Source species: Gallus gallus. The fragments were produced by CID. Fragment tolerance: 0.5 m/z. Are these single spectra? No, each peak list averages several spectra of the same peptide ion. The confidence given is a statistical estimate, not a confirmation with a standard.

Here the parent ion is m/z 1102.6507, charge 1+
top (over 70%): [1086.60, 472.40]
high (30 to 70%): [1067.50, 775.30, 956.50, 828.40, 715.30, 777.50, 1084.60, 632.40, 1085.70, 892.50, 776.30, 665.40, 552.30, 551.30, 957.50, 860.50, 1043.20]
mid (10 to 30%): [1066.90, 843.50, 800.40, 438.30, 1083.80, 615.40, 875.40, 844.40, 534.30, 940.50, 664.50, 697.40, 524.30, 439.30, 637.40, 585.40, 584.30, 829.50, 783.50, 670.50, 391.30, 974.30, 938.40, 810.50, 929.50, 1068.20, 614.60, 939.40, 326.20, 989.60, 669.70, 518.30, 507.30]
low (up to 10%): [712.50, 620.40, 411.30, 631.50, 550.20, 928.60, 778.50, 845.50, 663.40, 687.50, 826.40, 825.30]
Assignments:
438.30: y3 +YQK
551.30: y4 +L
777.50: y6 +II
892.50: y7 +D
989.60: y8 +P
326.20: b3 +LPD
552.30: b5 +II
665.40: b6 +L
828.40: b7 +Y
956.50: b8 +Q
534.30: b5-H2O
810.50: b7-H2O
411.30: a4
524.30: a5
637.40: a6
928.60: a8
1084.60: precursor-H2O
778.50: y6 isotope
829.50: b7 isotope
957.50: b8 isotope
ID: LPDIILYQK (very strong)
Modified residues: none; Elemental formula: C53H87N11O14; Explained intensity: 36%; Protein match: Vitellogenin-2 (VTG2, P02845); Position in protein: 1531-1539; Order taken from the database: none